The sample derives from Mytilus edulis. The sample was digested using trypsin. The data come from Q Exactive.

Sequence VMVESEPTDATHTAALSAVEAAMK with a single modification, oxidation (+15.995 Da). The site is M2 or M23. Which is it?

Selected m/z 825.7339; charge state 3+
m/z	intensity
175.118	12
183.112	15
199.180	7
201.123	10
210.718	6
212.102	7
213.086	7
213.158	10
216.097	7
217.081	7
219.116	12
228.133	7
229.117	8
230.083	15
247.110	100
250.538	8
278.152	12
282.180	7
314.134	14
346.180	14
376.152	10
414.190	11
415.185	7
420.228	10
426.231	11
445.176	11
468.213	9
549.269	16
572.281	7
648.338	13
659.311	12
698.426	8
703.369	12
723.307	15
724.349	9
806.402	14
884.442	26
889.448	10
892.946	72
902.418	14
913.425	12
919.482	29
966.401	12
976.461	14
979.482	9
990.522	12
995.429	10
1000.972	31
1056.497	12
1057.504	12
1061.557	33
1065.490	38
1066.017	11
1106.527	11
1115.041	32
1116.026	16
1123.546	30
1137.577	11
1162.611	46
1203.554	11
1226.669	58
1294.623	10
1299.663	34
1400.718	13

The modification must be on M2, not on M23, to fit b2 at 247.110, y18(2+) at 892.946 and y12 at 1162.611. The site is M2, that is, VM[+15.9949]VESEPTDATHTAALSAVEAAMK.

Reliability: 90%
Annotation: 183.112 = b2-CH4SO, 201.123 = internal LS, 217.081 = internal ES, 219.116 = a2, 229.117 = internal VE, 247.110 = b2, 278.152 = y2, 282.180 = b3-CH4SO, 314.134 = internal SEP, 346.180 = b3, 376.152 = internal M[+15.9949]VE, 420.228 = y4, 549.269 = y5, 648.338 = y6, 724.349 = b7-CH4SO, 806.402 = y8, 884.442 = y18-NH3(2+), 892.946 = y18(2+), 919.482 = y9, 990.522 = y10, 1000.972 = y20(2+), 1056.497 = y21-H2O(2+), 1061.557 = y11, 1065.490 = y21(2+), 1106.527 = y22-NH3(2+), 1115.041 = y22(2+), 1162.611 = y12, 1299.663 = y13, 1400.718 = y14